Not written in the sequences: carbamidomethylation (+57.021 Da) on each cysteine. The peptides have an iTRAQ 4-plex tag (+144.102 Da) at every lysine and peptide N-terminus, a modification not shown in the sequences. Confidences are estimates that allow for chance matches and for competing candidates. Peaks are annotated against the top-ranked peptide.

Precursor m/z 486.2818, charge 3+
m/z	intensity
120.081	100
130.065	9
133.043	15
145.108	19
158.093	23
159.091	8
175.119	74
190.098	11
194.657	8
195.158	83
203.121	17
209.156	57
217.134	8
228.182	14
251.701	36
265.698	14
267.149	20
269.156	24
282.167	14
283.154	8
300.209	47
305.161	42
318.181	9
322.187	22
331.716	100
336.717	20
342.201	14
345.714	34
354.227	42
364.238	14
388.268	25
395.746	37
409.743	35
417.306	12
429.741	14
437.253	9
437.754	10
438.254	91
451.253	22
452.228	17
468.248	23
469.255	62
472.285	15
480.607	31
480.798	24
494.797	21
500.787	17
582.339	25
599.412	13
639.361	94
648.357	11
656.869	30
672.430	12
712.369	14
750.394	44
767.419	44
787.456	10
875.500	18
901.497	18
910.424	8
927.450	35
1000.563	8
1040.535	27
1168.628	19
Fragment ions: 175.119 [y1]; 322.187 [y2]; 469.255 [y3]; 582.339 [y4]; 639.361 [y5]; 767.419 [y6]; 927.450 [y7]; 1040.535 [y8]; 417.306 [b1]; 209.156 [b1 2+]; 265.698 [b2 2+]; 345.714 [b3 2+]; 409.743 [b4 2+]; 875.500 [b5]; 438.254 [b5 2+]; 494.797 [b6 2+]; 158.093 [y1-NH3]; 305.161 [y2-NH3]; 452.228 [y3-NH3]; 750.394 [y6-NH3]; 910.424 [y7-NH3]; 429.741 [b5-NH3 2+]; 480.607 [precursor-NH3 3+]; 318.181 [internal GLF]; 120.081 [imm F]; 133.043 [imm C(cam)]; 145.108 [whole tag]
Peptide call: KLCQGLFFR
Conf.: 0.99
Could also be: none
Modified residues: only the fixed ones | Formula: C62[13C]6H109N17[15N]2O14S | Monoisotopic mass: 1455.8264 Da | Precursor mass error: -1.9 ppm | Explained intensity: 55% | Backbone bonds with an ion: 8 of 8 | Protein: Hypoxia up-regulated protein 1 (Hyou1, Q9JKR6) | Position in protein: 803-811 | Protein's organism: Mus musculus | Residues whose order the peaks leave open: none

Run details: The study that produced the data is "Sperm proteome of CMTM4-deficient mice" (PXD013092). The origin of the sample is Mus musculus. Proteolysis: trypsin. Instrument used: Q Exactive.